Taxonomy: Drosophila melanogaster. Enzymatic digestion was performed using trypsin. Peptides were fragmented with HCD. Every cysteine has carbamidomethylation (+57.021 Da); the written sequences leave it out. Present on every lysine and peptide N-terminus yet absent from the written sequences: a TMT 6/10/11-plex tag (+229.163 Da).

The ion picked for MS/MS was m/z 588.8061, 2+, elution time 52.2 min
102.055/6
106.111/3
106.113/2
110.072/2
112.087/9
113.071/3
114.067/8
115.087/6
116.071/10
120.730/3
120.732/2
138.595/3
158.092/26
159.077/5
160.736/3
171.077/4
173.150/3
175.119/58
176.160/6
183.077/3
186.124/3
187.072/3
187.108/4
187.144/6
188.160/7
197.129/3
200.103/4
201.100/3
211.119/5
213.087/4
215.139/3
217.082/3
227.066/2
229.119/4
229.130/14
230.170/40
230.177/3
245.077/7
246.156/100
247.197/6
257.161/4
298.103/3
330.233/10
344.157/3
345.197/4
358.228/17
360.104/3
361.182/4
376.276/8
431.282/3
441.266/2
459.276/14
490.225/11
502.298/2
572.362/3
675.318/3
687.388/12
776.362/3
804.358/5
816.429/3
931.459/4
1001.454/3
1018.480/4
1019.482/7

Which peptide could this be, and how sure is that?
QTIDEDAR, confident

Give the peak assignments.
102.055 → imm. E
112.087 → imm. R-NH3
158.092 → y1-NH3
159.077 → DA-CO internal
175.119 → y1
187.072 → DA internal
187.144 → TI-CO internal
197.129 → TI-H2O internal
215.139 → TI internal
217.082 → DE-CO internal
227.066 → DE-H2O internal
229.119 → ID internal
229.130 → y2-NH3
230.170 → intact tag
245.077 → DE internal
246.156 → y2
330.233 → a1
344.157 → y3-NH3
358.228 → b1
360.104 → DED internal
361.182 → y3
431.282 → a2
441.266 → b2-H2O
459.276 → b2
490.225 → y4
572.362 → b3
687.388 → b4
816.429 → b5
931.459 → b6